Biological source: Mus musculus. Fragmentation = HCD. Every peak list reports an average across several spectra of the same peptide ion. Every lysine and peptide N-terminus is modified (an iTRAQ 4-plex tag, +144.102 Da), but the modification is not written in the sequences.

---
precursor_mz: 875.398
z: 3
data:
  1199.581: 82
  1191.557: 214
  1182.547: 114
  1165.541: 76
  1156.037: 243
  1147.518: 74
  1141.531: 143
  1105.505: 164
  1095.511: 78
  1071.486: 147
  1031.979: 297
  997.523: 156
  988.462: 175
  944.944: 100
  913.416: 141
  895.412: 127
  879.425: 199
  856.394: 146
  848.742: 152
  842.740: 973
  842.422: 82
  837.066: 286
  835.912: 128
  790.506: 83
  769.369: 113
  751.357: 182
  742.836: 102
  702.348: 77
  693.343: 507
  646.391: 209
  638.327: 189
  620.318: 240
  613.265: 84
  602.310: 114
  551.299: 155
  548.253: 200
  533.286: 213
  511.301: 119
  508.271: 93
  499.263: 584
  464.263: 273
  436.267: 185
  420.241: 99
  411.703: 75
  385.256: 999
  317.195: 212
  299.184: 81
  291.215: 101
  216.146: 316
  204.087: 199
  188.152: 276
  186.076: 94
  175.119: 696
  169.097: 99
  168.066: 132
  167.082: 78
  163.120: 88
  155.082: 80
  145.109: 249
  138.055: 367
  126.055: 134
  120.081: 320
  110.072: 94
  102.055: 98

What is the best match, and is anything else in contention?
ATFSSMSGLDSVSDSGEGRGS(ph)PLR [0.98]

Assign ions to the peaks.
- immonium E, 102.06
- immonium F, 120.08
- intact tag, 145.11
- y1, 175.12
- a1, 188.15
- b1, 216.15
- b2-H2O, 299.18
- b2, 317.20
- y3, 385.26
- y7²⁺, 411.70
- a3, 436.27
- b3, 464.26
- y10-H3PO4²⁺, 499.26
- y5-H3PO4, 511.30
- b4-H2O, 533.29
- y10²⁺, 548.25
- b4, 551.30
- b5-H2O, 620.32
- b5, 638.33
- y14-H3PO4²⁺, 693.34
- b6-H2O, 751.36
- b6, 769.37
- y17-H3PO4²⁺, 835.91
- precursor-H3PO4³⁺, 842.74
- b7, 856.39
- y18-H3PO4²⁺, 879.43
- b8-H2O, 895.41
- b8, 913.42
- y19-H3PO4²⁺, 944.94
- y20-H3PO4²⁺, 988.46
- y10-H3PO4, 997.52
- y21-H3PO4²⁺, 1031.98
- b21-H3PO4²⁺, 1071.49
- y22-H3PO4²⁺, 1105.51
- b10, 1141.53
- y23-H3PO4²⁺, 1156.04
- y12-H3PO4, 1199.58

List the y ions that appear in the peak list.
y1, y3, y7 and y10.